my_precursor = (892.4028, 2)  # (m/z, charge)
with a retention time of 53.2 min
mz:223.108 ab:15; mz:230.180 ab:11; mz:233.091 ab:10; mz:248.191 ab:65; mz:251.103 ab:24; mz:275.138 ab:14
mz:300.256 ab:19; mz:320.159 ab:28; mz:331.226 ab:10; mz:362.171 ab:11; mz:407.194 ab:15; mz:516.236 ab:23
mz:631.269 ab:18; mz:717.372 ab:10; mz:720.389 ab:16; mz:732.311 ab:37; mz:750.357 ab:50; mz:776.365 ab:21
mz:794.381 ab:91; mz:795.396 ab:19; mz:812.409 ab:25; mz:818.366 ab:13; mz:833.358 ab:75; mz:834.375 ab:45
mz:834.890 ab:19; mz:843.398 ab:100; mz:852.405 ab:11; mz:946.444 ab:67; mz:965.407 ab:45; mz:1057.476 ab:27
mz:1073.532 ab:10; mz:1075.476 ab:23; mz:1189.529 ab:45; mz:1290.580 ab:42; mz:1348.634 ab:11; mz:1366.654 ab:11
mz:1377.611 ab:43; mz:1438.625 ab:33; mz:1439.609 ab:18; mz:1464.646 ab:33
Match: GVYSSTNELTTDST(+79.97)PK(+4.03)
Reliability: probable, 90%
Runners-up: GVYSSTNELTTDS(+79.97)TPK(+4.03) [outside chance, 5%]
The fragments leave the site open.
Molecular formula: C71H111[2H]4N18O33P
Error: +2.7 ppm
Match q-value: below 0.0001
Organism: Homo sapiens
Neutral mass: 1782.791 Da
Residues the ladder does not order: G1-Y3, S13-T14, P15-K16
Fragment matches (first sequence):
y2 +PK(+4.03): 248.191
y4 +ST(+79.97): 516.236
y5 +D: 631.269
y6 +T: 732.311
y7 +T: 833.358
y8 +L: 946.444
y9 +E: 1075.476
y10 +N: 1189.529
y11 +T: 1290.580
y12 +S: 1377.611
y13 +S: 1464.646
b3 +GVY: 320.159
b4 +S: 407.194
y2-18: 230.180
y3-98: 331.226
y9-18: 1057.476
y13-98: 1366.654
b14-98: 1438.625
int(YS-28): 223.108
int(YS-18): 233.091
int(YS): 251.103

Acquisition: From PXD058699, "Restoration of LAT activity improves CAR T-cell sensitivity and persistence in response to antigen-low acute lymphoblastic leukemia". The analysed material came from Homo sapiens. Experimental condition: strain: Jurkat (CD22BBz CAR clone) co-incubated with NALM6; material: cells; time: 15 min co-incubation; extract: phosphopeptides (TiO2 and Fe-NTA enrichment); fraction: high pH fraction 5. The proteins underwent trypsin digestion. MS2 spectra: HCD, acquired on Q Exactive HF-X.